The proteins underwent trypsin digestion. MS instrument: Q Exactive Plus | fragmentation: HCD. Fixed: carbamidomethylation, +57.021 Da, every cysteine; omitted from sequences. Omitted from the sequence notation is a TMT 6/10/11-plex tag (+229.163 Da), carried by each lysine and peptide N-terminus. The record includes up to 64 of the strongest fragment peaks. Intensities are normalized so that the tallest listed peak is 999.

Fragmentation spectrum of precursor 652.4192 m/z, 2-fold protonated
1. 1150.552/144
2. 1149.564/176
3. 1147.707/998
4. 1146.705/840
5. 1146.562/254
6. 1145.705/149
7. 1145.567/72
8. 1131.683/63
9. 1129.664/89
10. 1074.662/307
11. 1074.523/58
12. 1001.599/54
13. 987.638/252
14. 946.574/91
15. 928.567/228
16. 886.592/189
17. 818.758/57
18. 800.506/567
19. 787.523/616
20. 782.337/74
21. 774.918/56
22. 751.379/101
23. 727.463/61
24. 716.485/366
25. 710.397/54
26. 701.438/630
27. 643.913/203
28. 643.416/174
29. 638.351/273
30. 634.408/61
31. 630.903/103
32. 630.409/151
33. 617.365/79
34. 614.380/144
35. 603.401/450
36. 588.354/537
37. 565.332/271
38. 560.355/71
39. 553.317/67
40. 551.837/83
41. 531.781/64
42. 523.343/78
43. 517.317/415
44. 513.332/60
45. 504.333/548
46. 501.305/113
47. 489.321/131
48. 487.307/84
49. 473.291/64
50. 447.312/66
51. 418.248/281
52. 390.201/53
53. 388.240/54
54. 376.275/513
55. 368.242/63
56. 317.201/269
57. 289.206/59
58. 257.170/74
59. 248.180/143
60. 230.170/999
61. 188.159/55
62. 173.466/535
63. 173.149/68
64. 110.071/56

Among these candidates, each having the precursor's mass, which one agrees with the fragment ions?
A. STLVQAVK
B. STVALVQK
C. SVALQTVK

STVALVQK, labeled B. For the b and y ions, the match counts are 7 for A, 14 for B and 5 for C.

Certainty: firm, 99%
Annotated peaks: 376.275 = y1 | 504.333 = y2 | 603.401 = y3 | 716.485 = y4 | 787.523 = y5 | 886.592 = y6 | 987.638 = y7 | 317.201 = b1 | 418.248 = b2 | 517.317 = b3 | 588.354 = b4 | 701.438 = b5 | 800.506 = b6 | 928.567 = b7 | 487.307 = y2-NH3 | 289.206 = a1 | 489.321 = a3 | 560.355 = a4 | 643.416 = parent-H2O²⁺ | 643.913 = parent-NH3²⁺ | 230.170 = whole tag